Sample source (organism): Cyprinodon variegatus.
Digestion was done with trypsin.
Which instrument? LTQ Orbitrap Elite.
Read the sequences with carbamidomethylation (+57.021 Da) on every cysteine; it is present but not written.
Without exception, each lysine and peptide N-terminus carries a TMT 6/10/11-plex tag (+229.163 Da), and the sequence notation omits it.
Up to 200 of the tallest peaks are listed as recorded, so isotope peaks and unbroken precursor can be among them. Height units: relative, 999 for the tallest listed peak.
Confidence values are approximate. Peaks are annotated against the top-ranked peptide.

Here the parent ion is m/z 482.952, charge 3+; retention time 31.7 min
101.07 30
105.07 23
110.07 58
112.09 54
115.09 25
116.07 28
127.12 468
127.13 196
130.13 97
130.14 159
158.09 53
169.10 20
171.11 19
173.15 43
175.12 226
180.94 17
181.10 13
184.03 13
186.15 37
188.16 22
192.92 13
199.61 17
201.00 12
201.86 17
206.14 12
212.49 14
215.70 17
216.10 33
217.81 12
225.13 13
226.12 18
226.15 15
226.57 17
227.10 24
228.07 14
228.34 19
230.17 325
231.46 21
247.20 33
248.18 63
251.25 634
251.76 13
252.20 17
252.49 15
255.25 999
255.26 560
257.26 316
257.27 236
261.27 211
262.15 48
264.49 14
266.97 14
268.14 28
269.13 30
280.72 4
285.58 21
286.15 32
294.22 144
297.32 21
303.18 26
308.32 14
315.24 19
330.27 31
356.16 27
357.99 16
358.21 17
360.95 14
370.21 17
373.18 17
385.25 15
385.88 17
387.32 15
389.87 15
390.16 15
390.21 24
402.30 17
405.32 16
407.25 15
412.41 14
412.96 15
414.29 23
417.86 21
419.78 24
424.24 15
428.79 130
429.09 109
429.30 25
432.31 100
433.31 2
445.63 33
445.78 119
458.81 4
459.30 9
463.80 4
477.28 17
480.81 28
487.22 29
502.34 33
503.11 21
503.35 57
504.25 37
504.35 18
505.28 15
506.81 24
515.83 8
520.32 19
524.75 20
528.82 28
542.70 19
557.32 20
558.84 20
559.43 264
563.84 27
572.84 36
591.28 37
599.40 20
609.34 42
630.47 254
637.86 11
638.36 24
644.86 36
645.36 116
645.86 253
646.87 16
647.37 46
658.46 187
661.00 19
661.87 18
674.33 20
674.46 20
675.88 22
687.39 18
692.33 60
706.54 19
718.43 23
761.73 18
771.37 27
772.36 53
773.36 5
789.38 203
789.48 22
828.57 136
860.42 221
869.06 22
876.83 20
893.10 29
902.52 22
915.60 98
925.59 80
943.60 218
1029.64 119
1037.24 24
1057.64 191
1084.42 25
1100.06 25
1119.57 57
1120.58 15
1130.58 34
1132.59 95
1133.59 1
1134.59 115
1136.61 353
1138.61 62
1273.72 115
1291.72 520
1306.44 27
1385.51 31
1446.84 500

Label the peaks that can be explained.
175.12 y1 +R
303.18 y2 +Q
390.21 y3 +S
504.25 y4 +N
591.28 y5 +S
692.33 y6 +T
789.38 y7 +P
860.42 y8 +A
294.22 b1++ +K
658.46 b2 +A
428.79 b4++ +PT
943.60 b5 +S
1057.64 b6 +N
572.84 b7++ +S
158.09 y1-NH3
286.15 y2-NH3
373.18 y3-NH3
487.22 y4-NH3
674.33 y6-H2O
771.37 y7-H2O
772.36 y7-NH3
419.78 b4-H2O++
925.59 b5-H2O
520.32 b6-H2O++
563.84 b7-H2O++
559.43 a1
630.47 a2
915.60 a5
1029.64 a6
477.28 prec-NH3+++
1446.84 prec
390.16 int. TSNS
101.07 Q immonium
112.09 R-NH3 immonium
230.17 whole tag
127.12 reporter
127.13 reporter
130.13 reporter
130.14 reporter
773.36 y7-NH3 isotope

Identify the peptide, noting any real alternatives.
KAPTSNSQR - almost certain

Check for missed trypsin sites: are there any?
Yes: after K1 (1 in all).

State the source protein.
116 kDa U5 small nuclear ribonucleoprotein component (A0A3Q2CWU7), residues 390 to 398; number of other genes with the same peptide: 1.